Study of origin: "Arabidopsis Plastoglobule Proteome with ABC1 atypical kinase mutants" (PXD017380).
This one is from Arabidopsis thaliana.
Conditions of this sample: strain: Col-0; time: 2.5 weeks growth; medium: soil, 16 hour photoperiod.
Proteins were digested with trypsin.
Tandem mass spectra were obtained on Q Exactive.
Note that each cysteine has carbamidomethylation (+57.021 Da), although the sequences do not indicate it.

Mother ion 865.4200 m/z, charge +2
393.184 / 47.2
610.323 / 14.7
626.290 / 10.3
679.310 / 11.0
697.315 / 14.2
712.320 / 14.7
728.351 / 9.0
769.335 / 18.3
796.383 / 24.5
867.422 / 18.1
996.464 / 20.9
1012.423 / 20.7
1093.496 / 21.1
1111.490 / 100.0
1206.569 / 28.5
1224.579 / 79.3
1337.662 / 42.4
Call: VAGDGPLGEAEDLLYPGG [90%]
PTMs: none | Chemical formula: C76H116N18O28 | Precursor error: +2.8 ppm | Explained intensity: 80% | Cleavages seen: 7 of 17 | Neutral mass: 1728.825 Da | Residues whose order the peaks leave open: V1-L7, G8-E9, Y15-G18
Marked peaks: 393.184 is y4, 610.323 is b7, 796.383 is b9, 867.422 is b10, 996.464 is b11, 1093.496 is b12-H2O, 1111.490 is b12, 1206.569 is b13-H2O, 1224.579 is b13, 1337.662 is b14